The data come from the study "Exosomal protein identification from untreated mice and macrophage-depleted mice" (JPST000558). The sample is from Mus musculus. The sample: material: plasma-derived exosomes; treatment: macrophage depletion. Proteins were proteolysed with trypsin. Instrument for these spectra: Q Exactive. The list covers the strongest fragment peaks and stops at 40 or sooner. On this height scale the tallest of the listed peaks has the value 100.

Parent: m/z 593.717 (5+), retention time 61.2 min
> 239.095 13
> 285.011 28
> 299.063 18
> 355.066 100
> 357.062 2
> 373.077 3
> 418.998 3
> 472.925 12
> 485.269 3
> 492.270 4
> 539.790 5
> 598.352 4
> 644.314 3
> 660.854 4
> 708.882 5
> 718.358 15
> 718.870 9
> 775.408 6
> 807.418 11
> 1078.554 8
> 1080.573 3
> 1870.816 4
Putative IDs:
  KVADALASAAGHLDDLPGALSALSDLHAHK	highly likely, 90%
Molecular formula: C129H210N38O42 | Share of listed intensity explained: 27% | Backbone bonds with an ion: 8 of 29 | Taxon: Mus musculus | Stretches of unproven order: K1-A5, A7-D14, P17-L20, S21-L23, S24-L26, H27-K30
Marked peaks:
718.358 b15++
472.925 y14+++
807.418 y7
1078.554 y10
539.790 y10++
708.882 y14++
660.854 b14++
598.352 b6
492.270 y4
485.269 b5